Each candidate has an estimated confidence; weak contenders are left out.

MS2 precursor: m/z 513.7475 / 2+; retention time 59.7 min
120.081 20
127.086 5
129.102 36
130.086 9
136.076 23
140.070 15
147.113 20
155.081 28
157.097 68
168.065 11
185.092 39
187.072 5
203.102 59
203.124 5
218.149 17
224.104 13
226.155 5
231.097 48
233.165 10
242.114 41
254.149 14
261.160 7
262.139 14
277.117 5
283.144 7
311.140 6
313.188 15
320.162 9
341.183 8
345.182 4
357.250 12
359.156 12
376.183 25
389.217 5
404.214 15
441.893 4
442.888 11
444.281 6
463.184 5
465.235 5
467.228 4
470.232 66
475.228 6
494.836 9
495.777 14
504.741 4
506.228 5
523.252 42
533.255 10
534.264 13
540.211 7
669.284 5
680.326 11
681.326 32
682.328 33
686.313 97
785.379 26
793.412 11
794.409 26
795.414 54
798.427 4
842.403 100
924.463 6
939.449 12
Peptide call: SPGVYFNDK, very strong, 99%
Modified residues: none; Monoisotopic mass: 1025.4818 Da; Precursor error: -1.3 ppm; Source protein: DNA-directed RNA polymerase subunit beta (rpoB, Q04IK6); Neutral mass: 1025.480 Da; Order not shown by the fragments: none
Peak annotations:
mz,ion
147.113,y1
262.139,y2
376.183,y3
523.252,y4
686.313,y5
785.379,y6
842.403,y7
939.449,y8
470.232,y8^2
185.092,b2
242.114,b3
341.183,b4
129.102,y1-18
130.086,y1-17
359.156,y3-17
506.228,y4-17
669.284,y5-17
224.104,b3-18
157.097,a2
313.188,a4
504.741,precursor-18^2
127.086,internal-PG-28
155.081,internal-PG
254.149,internal-PGV
283.144,internal-YF-28
311.140,internal-YF
320.162,internal-GVY
467.228,internal-GVYF
540.211,internal-YFND
120.081,immonium F
136.076,immonium Y
Another precursor seems to contribute: TELFEGEAK, 2+, precursor 512.25. Ions: y2 218.149, b2 231.097, y4 404.214, y5 533.255, y6 680.326, y7 793.412

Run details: The sample originates from Streptococcus pneumoniae D39. The study examines how the conserved streptococcal S protein (Ess) coordinates cell wall repair and modification in Streptococcus pneumoniae. Proteins interacting with the S protein were identified by GFP-Trap pull-down of a GFP-Ess fusion strain compared with a strain expressing GFP alone as a negative control, followed by LC-MS/MS. Sample details: strain: D39; material: cell lysate; medium: C+Y medium; time: exponential phase (OD600 0.2); extract: GFP-Trap pull-down. For digestion, trypsin was used. The peptides were measured on Orbitrap Exploris 480.